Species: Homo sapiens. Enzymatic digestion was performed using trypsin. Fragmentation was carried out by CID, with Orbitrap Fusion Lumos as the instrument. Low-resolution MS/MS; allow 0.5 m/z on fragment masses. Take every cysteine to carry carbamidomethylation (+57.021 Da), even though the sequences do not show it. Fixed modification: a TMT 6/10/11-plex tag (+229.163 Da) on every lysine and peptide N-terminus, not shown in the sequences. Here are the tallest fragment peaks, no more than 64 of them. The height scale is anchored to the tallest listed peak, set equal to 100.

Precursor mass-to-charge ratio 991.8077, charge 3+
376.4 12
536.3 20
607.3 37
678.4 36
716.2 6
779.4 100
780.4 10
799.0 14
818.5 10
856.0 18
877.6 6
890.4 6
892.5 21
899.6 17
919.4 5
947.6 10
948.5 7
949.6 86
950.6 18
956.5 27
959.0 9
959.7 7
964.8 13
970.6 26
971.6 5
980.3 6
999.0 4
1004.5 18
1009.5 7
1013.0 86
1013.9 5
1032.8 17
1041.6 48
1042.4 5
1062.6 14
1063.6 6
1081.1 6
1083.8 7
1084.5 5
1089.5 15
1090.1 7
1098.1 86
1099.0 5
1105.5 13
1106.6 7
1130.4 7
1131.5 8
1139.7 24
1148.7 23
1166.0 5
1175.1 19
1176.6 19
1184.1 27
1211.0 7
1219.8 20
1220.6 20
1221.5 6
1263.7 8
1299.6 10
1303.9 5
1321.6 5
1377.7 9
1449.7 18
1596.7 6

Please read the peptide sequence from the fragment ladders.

Neutral precursor mass: 2972.401 Da, from m/z 991.8077 at charge 3+.

y ions read from the C-terminal end; the starting point is water plus a proton (19.018):
y1 376.4: +357.4 = K(+229.16)
y2 536.3: +159.9 = C(+57.02)
y3 607.3: +71.0 = A
y4 678.4: +71.1 = A
y5 779.4: +101.0 = T
y6 892.5: +113.1 = L/I
y7 949.6: +57.1 = G
y8 1062.6: +113.0 = L/I
y9 1176.6: +114.0 = N
y10 1263.7: +87.1 = S
y11 1377.7: +114.0 = N
Taking the last y ion from MH+ leaves 1595.7 = an open gap

Start at 1.007 (a proton) and follow the b series from the N-terminus:
b(n) 818.5: +817.5 = an open gap
b(n) 919.4: +100.9 = T
b(n) 1105.5: +186.1 = W
b(n) 1220.6: +115.1 = D
b(n) 1321.6: +101.0 = T
b(n) 1449.7: +128.1 = Q
b(n) 1596.7: +147.0 = possibly F, or M(+15.99)

Combined: [817.5]TWDTQ[147.0]NSNLGLTAACK. These steps give only the mass of each gap. I and L are not distinguished.

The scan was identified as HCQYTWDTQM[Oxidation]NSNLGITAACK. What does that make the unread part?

817.5 = [TMT6plex]-HC[Carbamidomethyl]QY (calculated 817.374)
147.0 = M[Oxidation] (calculated 147.035)
The peptide's calculated mass is 2972.398 Da.

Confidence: 0.99
Fragment assignments:
y1+ 376.4
y2+ 536.3
y3+ 607.3
y4+ 678.4
y5+ 779.4
y6+ 892.5
y7+ 949.6
y8+ 1062.6
y9+ 1176.6
y10+ 1263.7
y11+ 1377.7
y14++ 877.6
b4+ 818.5
b5+ 919.4
b6+ 1105.5
b7+ 1220.6
b8+ 1321.6
b9+ 1449.7
b10+ 1596.7
b10++ 799.0
b11++ 856.0
b12++ 899.6
b13++ 956.5
b14++ 1013.0
b15++ 1041.6
b16++ 1098.1
b17++ 1148.7
b18++ 1184.1
b19++ 1219.8
b20++ 1299.6
b12-H2O++ 890.4
b13-H2O++ 947.6
b17-H2O++ 1139.7
b18-H2O++ 1175.1
b16-NH3++ or b16-H2O++ 1089.5
y5+ isotope 780.4
y7+ isotope 950.6
y8+ isotope 1063.6
b6+ isotope 1106.6
b7+ isotope 1221.5